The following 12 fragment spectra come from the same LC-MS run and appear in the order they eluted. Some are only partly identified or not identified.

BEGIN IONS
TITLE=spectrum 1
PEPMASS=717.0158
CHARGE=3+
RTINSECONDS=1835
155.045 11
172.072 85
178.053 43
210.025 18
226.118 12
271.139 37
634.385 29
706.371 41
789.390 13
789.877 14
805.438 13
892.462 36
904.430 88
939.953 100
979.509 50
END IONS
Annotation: 979.509 [y9], 172.072 [b2 +GN], 271.139 [b3 +V], 155.045 [b2-NH3]
Ranked matches: {"GNVQ[Deamidated]FFTTC[Carbamidomethyl]IEAGALDYLK isolated at M+1": "55%", "GNVQFFTTC[Carbamidomethyl]IEAGALDYLK isolated at M+2": "5%"}
The extra dalton could be deamidation or an isotope peak.
Precursor neutral mass: 2148.026 Da (M+1 peak)

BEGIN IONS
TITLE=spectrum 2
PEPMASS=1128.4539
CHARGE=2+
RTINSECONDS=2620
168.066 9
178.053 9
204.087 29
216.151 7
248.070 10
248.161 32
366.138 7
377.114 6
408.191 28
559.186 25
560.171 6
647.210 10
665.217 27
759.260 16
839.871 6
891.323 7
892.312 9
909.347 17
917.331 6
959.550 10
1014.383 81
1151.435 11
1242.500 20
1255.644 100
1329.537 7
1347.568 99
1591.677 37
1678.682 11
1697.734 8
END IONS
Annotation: 248.161 [y2 +TK], 408.191 [y3 +C[Carbamidomethyl]], 559.186 [y4 +C[Trioxidation]], 759.260 [y6 +AE], 917.331 [y8 +GT], 1014.383 [y9 +P], 1151.435 [y10 +H], 1347.568 [y12 +PV], 1591.677 [y14 +PF], 839.871 [y15^2 +S], 248.070 [b2 +SC[Carbamidomethyl]], 377.114 [b3 +E], 665.217 [b6 +SNS], 909.347 [b8 +PF], 1242.500 [b11 +PVH], 1697.734 [b16], 1329.537 [y12-H2O], 560.171 [b5-H2O], 647.210 [b6-H2O], 891.323 [b8-H2O], 892.312 [b8-NH3]
Ranked matches: {"SC[Carbamidomethyl]ESNSPFPVHPGTAEC[Trioxidation]C[Carbamidomethyl]TK": "90%"}
Molecular formula: C90H138N26O36S3
Calculated mass: 2254.8929 Da
Precursor mass error: +0.1 ppm
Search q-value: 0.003
Precursor neutral mass: 2254.893 Da

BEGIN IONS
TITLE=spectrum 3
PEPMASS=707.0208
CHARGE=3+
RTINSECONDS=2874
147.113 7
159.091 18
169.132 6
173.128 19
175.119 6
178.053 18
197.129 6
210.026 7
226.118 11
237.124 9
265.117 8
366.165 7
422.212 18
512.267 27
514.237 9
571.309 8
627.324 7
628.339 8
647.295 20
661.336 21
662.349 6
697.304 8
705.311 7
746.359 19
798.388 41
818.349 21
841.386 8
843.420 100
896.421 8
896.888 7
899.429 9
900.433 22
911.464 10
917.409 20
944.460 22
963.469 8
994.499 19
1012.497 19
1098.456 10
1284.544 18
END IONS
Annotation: 147.113 [y1 +K], 237.124 [y4^2 +TNE[Dehydrated]], 647.295 [y6 +SS], 746.359 [y7 +V], 843.420 [y8 +P], 422.212 [y8^2], 944.460 [y9 +T], 661.336 [y12^2 +ITY], 514.237 [b4], 627.324 [b5 +I], 798.388 [b7 +NG], 911.464 [b8 +I], 994.499 [b9-H2O], 169.132 [internal-PV-CO], 197.129 [internal-PV], 265.117 [internal-TY], 366.165 [internal-TYT]
Ranked matches: {"HNVYINGITYTPVSSTNE[Dehydrated]K": "25%", "HNVYINGITYTPVS[Dehydrated]STNEK": "20%", "HNVYINGITYTPVSS[Dehydrated]TNEK": "20%", "HNVYINGITYTPVSST[Dehydrated]NEK": "20%"}
The peaks do not settle the modification site.
Precursor neutral mass: 2118.041 Da

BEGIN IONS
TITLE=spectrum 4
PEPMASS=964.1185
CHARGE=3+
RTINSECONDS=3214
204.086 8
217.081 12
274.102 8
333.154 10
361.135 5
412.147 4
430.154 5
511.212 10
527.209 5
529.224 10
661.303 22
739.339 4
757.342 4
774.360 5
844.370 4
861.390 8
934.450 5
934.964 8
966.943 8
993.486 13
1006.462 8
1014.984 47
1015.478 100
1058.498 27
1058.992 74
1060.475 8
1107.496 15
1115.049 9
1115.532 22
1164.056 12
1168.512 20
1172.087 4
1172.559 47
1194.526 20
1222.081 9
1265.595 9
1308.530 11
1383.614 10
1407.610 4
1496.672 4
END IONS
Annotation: 993.486 [y8], 966.943 [y16^2], 1015.478 [y17^2 +P], 1058.992 [y18^2 +S], 1115.532 [y19^2 +L], 1172.559 [y20^2 +N], 1222.081 [y21^2 +V], 1265.595 [y22^2 +S], 217.081 [b2 +SE], 274.102 [b3 +G], 361.135 [b4 +S], 774.360 [b8], 861.390 [b9 +S], 1006.462 [y17-H2O^2], 1164.056 [y20-NH3^2], 430.154 [b5-H2O], 529.224 [b6-H2O], 757.342 [b8-NH3], 844.370 [b9-NH3]
Ranked matches: {"SEGSSVNLSPPLEQ[Deamidated]C[Carbamidomethyl]VPDRGQ[Deamidated]QYQGR": "30%", "SEGSSVNLSPPLEQ[Deamidated]C[Carbamidomethyl]VPDRGQQYQ[Deamidated]GR": "25%", "SEGSSVNLSPPLEQ[Deamidated]C[Carbamidomethyl]VPDRGQQ[Deamidated]YQGR": "25%"}
The peaks do not settle the modification site.
Precursor neutral mass: 2889.334 Da

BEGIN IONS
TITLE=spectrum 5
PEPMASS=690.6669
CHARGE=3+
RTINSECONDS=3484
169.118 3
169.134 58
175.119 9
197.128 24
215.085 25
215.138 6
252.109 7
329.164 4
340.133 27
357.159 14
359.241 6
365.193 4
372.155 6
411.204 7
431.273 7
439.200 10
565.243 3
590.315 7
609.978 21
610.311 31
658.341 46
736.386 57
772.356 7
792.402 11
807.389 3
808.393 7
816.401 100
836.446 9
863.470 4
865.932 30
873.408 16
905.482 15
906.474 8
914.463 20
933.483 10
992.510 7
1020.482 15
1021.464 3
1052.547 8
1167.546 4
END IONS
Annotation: 175.119 [y1 +R], 431.273 [y3 +KQ], 933.483 [y7], 658.341 [y10^2 +PRE], 736.386 [y12^2 +GV], 816.401 [y13^2 +C[Carbamidomethyl]], 865.932 [y14^2 +V], 914.463 [y15^2 +P], 609.978 [y15^3], 340.133 [b3 +C[Pyro-carbamidomethyl]VP], 439.200 [b4 +V], 807.389 [y13-H2O^2], 215.085 [a2], 411.204 [a4], 169.134 [internal-VP-CO], 197.128 [internal-VP], 357.159 [internal-PVC[Carbamidomethyl]], 610.311 [y15^3 13C]
Ranked matches: {"C[Pyro-carbamidomethyl]VPVC[Carbamidomethyl]GVPREPFEEKQR": "75%"}
Precursor neutral mass: 2068.979 Da

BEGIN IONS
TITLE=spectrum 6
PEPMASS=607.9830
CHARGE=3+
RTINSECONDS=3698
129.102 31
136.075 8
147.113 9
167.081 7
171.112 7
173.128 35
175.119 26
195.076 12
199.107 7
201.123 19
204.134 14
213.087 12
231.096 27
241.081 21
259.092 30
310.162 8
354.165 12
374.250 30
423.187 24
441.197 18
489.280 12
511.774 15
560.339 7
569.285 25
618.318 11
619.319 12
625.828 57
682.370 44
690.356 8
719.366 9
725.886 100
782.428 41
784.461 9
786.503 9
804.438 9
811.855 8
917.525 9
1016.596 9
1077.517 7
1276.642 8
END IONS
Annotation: 175.119 [y1 +R], 374.250 [y3 +AK], 489.280 [y4 +D], 618.318 [y5 +E], 719.366 [y6 +T], 511.774 [y8^2 +RF], 569.285 [y9^2 +D], 625.828 [y10^2 +L], 682.370 [y11^2 +L], 725.886 [y12^2 +S], 782.428 [y13^2 +L], 259.092 [b2 +EQ[Deamidated]], 241.081 [b2-H2O], 354.165 [b3-H2O], 441.197 [b4-H2O], 231.096 [a2], 173.128 [internal-LS-CO], 201.123 [internal-LS]
Ranked matches: {"EQ[Deamidated]LSLLDRFTEDAKR": "95%"}
Molecular formula: C78H128N22O28
Calculated mass: 1820.9268 Da
Precursor mass error: +0.2 ppm
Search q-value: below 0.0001
Precursor neutral mass: 1820.927 Da

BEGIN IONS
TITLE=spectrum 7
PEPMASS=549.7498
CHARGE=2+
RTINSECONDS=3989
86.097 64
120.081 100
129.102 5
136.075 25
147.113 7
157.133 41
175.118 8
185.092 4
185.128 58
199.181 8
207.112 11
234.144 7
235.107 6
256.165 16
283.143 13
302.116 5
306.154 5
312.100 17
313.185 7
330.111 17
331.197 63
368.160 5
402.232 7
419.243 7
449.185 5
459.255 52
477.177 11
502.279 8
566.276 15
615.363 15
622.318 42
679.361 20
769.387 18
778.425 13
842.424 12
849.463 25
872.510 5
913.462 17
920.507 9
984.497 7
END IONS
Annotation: 147.113 [y1 +K], 234.144 [y2 +S], 331.197 [y3 +P], 402.232 [y4 +A], 459.255 [y5 +G], 622.318 [y6 +Y], 769.387 [y7 +F], 330.111 [b3 +C[Pyro-carbamidomethyl]SV], 477.177 [b4 +F], 129.102 [y1-H2O], 313.185 [y3-H2O], 312.100 [b3-H2O], 302.116 [a3], 449.185 [a4], 185.092 [internal-PS], 368.160 [internal-FYG], 120.081 [imm(F)], 136.075 [imm(Y)]
Ranked matches: {"C[Pyro-carbamidomethyl]SVFYGAPSK": "70%"}
Precursor neutral mass: 1097.485 Da

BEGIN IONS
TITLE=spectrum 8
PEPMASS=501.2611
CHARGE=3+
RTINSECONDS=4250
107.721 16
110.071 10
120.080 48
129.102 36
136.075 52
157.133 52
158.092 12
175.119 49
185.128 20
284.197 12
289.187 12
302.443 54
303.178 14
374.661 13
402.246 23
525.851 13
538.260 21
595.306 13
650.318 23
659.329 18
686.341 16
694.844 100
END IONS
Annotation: 175.119 [y1 +R], 303.178 [y2 +Q], 538.260 [y10^2], 659.329 [y12^2 +EL], 694.844 [y13^2 +A], 185.128 [b2 +LA], 158.092 [y1-NH3], 650.318 [y12-H2O^2], 686.341 [y13-NH3^2], 157.133 [a2]
Ranked matches: {"LAELPADALGPLQR, carrying a calcium ion in place of two protons (+37.947 Da) at an undetermined site": "40%"}
Precursor neutral mass: 1500.761 Da

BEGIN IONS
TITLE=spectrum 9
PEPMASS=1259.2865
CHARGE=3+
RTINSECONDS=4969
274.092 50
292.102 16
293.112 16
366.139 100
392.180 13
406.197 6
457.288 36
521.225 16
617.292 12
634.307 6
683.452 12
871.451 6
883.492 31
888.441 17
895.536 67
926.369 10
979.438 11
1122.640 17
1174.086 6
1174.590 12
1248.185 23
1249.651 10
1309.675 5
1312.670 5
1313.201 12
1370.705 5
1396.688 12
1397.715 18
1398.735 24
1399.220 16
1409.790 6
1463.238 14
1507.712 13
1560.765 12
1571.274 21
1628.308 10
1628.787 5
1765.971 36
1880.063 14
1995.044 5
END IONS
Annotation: 457.288 [y4], 683.452 [y6 +LL], 895.536 [y8 +PD], 1409.790 [y13], 1765.971 [y17], 883.492 [y17^2], 1248.185 [y23^2], 1398.735 [y26^2 +GDE], 1463.238 [y27^2 +E], 1571.274 [y29^2 +SE], 392.180 [b3 +VEY], 521.225 [b4 +E], 634.307 [b5 +L], 979.438 [b8 +SEE], 293.112 [internal-EY], 406.197 [internal-YEL], 617.292 [internal-PQYLD]
Ranked matches: {"VEYELSEEGDEPQYLDLPSTATSVNIPDLLPGRK isolated at M+1": "80%"}
Precursor neutral mass: 3774.838 Da (M+1 peak)

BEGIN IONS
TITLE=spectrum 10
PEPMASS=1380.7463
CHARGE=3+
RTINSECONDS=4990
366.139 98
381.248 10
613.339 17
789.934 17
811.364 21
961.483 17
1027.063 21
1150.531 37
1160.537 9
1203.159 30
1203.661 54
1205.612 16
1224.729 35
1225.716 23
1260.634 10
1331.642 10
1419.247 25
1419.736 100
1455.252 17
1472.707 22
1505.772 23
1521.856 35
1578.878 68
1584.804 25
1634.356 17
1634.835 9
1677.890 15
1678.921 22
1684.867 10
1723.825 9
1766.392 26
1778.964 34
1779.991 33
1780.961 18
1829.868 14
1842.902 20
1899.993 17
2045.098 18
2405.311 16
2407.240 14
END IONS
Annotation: 1225.716 [y10], 1678.921 [y15], 1779.991 [y16 +T], 1203.661 [y22^2], 1419.736 [y26^2], 1455.252 [y27^2 +A], 1505.772 [y28^2 +T], 1584.804 [y30^2 +SA], 1634.356 [y31^2 +V], 1684.867 [y32^2 +T], 1766.392 [y33^2 +Y], 1899.993 [y36^2 +PGI], 381.248 [internal-LLPG]
Ranked matches: {"LLLPGIYTVSATAPGYDPETVTVTVGPAEPTLVN[Deamidated]FHLKR isolated at M+2": "90%"}
Molecular formula: C191H301N45O57
Calculated mass: 4137.2038 Da
Precursor neutral mass: 4139.217 Da (M+2 peak)

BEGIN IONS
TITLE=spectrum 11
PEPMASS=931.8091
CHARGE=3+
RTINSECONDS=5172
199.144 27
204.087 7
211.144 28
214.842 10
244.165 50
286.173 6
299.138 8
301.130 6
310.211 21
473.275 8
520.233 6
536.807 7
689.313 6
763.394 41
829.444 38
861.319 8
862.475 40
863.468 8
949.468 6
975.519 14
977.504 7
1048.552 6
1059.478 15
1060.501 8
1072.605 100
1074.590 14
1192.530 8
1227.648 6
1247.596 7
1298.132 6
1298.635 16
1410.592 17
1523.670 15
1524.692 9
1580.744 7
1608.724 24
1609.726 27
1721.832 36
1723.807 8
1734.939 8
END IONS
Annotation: 244.165 [y2 +PK], 763.394 [y6], 862.475 [y7 +V], 1072.605 [y9 +PL], 536.807 [y9^2], 1734.939 [y15], 1298.132 [y22^2], 199.144 [b2 +VV], 286.173 [b3 +S], 1608.724 [b14], 1721.832 [b15 +I], 1580.744 [a14], 211.144 [internal-PL], 310.211 [internal-PLV], 473.275 [internal-PLVY], 1298.635 [y22^2 13C], 1609.726 [b14 13C]
Ranked matches: {"VVSMDENFHPLN[Ammonia-loss]ELIPLVYIQDPK": "25%", "VVSMDEN[Ammonia-loss]FHPLNELIPLVYIQDPK": "10%"}
The peaks do not settle the modification site.
Precursor neutral mass: 2792.405 Da

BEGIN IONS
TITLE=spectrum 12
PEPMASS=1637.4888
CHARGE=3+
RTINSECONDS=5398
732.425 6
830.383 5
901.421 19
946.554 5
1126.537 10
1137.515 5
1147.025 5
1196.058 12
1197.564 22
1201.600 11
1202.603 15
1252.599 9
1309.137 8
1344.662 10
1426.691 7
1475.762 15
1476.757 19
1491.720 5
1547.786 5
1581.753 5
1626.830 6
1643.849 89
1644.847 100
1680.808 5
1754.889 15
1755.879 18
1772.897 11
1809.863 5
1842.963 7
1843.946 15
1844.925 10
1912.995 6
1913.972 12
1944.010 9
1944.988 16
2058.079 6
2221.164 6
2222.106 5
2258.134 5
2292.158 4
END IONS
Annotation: 1755.879 [y14], 1643.849 [b13], 1772.897 [b14 +E], 1754.889 [b29^2], 1626.830 [b13-NH3], 1644.847 [b13 13C]
Ranked matches: {"FLEQQNQVLQTKWELLQQVDTSTRTHNLEPYFESFINNLR isolated at M+3": "30%", "FLEQQNQVLQTKWELLQQVDTSTRTHNLEPYFESFIN[Deamidated]NLR isolated at M+2": "5%", "FLEQQNQVLQTKWELLQ[Deamidated]QVDTSTRTHNLEPYFESFINNLR isolated at M+2": "5%", "FLEQQNQVLQTKWELLQQ[Deamidated]VDTSTRTHNLEPYFESFINNLR isolated at M+2": "5%"}
The extra dalton could be deamidation or an isotope peak.
Precursor neutral mass: 4909.445 Da (M+3 peak)

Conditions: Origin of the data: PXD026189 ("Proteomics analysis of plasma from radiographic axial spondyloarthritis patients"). The sample material stems from Homo sapiens. The proteins underwent trypsin digestion. The instrument was Q Exactive HF.